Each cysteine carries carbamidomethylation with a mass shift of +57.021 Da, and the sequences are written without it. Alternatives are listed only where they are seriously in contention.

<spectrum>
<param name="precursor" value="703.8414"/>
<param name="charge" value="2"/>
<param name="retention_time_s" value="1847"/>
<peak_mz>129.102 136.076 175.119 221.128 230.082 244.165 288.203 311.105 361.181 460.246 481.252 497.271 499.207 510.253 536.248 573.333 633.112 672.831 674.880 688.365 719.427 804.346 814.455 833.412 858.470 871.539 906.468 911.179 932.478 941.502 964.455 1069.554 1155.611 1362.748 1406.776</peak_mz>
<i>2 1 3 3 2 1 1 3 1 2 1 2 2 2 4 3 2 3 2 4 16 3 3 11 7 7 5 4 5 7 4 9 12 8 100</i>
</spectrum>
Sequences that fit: {"LCQM[Oxidation]GLDLVEGR": "fairly confident"}
Modifications: oxidation on M4
Elemental formula: C57H99N17O20S2
Monoisotopic mass: 1405.6694 Da
Precursor error: -0.8 ppm
Bonds covered: 6 of 11
Species: Chlamydomonas reinhardtii
Order taken from the database: L1-M4, G5-L6, E10-G11
Peak annotations: 175.119 -> y1+ | 361.181 -> y3+ | 460.246 -> y4+ | 573.333 -> y5+ | 688.365 -> y6+ | 858.470 -> y8+ | 941.502 -> y9-CH4SO+

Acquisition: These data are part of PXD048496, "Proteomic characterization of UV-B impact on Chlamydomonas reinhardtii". The sample under study is from Chlamydomonas reinhardtii. Sample details: material: cells, membrane-enriched pellet; treatment: UV-B; time: 16 h; medium: High Salt Medium. The proteins were cleaved with trypsin. Spectra were acquired on Q Exactive HF.